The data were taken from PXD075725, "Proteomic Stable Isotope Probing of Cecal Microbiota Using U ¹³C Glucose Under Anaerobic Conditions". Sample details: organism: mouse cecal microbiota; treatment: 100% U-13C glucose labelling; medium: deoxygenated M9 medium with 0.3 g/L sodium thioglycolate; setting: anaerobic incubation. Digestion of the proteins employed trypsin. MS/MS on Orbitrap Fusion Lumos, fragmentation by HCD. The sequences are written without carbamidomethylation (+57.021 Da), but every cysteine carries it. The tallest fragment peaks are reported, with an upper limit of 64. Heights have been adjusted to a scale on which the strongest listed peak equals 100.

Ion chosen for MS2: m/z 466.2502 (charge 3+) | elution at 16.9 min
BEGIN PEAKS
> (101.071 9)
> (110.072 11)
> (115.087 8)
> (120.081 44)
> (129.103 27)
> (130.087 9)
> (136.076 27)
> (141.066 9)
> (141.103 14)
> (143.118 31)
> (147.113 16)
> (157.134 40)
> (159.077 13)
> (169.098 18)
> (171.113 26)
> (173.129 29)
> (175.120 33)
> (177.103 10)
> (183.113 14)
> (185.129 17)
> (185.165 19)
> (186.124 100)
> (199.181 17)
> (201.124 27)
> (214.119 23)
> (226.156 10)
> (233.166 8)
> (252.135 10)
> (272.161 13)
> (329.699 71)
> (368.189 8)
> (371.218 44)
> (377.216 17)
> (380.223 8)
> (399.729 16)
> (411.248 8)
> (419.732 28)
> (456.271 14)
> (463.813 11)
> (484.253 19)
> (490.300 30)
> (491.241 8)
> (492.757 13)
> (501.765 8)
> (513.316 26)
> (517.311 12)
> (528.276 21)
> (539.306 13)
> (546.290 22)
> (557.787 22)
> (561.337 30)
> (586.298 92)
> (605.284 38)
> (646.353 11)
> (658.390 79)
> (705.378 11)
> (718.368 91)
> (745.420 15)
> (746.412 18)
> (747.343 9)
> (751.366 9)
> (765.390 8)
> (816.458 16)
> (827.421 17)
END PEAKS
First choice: EVIALQDMGHKR
Estimated confidence: probable
Mods: none; Formula: C59H101N19O18S; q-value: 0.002; Measured neutral mass: 1395.729 Da; Order not fixed by the main ion series: E1-I3, L5-K11
Labelled peaks: y1+ at 175.120 | a2+ at 201.124 | y9++ at 528.276 | y8++ at 492.757 | immonium H at 110.072 | immonium Q at 101.071
Likely also present: LGTPAITTR, 2+, precursor 465.27. Ions: b2+ at 171.113 | b3+ at 272.161 | y3+ at 377.216 | y4+ at 490.300 | y5+ at 561.337 | y6+ at 658.390 | y8+ at 816.458